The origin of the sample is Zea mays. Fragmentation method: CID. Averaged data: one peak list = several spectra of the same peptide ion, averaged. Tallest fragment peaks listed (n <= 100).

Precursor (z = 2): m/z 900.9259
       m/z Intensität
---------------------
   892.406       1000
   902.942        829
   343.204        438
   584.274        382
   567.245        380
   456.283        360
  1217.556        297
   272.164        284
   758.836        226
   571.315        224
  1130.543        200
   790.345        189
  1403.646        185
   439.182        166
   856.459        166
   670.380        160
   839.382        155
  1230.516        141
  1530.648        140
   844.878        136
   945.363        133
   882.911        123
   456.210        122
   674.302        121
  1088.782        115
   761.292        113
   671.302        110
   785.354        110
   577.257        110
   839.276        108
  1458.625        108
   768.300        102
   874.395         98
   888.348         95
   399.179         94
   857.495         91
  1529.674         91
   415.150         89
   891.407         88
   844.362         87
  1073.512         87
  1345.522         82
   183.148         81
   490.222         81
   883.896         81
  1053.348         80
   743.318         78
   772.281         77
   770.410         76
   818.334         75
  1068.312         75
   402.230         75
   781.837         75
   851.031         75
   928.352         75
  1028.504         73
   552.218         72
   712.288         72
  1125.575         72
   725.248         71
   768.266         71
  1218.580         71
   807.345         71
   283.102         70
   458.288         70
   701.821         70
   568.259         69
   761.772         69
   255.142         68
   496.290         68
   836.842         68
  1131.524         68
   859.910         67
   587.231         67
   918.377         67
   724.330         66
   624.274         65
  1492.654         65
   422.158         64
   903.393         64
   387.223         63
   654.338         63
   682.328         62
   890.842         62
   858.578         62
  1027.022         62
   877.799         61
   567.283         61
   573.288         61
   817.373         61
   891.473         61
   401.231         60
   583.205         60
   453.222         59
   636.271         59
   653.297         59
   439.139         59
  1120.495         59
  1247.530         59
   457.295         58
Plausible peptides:
#1 LGNNGQSGGC[Carbamidomethyl]WVDIAPR, confident, 99%
PTMs: carbamidomethylation on C10; Formula: C75H117N25O25S; Share of listed intensity explained: 50%; Species: Zea mays
Ions assigned: parent-NH3^2 (892.406), y3 (343.204), b6 (584.274), b6-NH3 (567.245), y4 (456.283), y11 (1217.556), y2 (272.164), y14^2 (758.836), y5 (571.315), y10 (1130.543), b5-NH3 (439.182), y7 (856.459), y6 (670.380), b12 (1230.516), y16^2 M+1 (844.878), b10 (945.363), b5 (456.210), b7 (671.302), b9 (785.354), b14 (1458.625), b9-NH3 (768.300), b4 (399.179), b15 (1529.674), y16^2 (844.362), y9 (1073.512), b13 (1345.522), b10-NH3 (928.352), y15-NH3^2 (807.345), y13^2 (701.821), b6-NH3 M+1 (568.259), y2-NH3 (255.142), b7-H2O (653.297)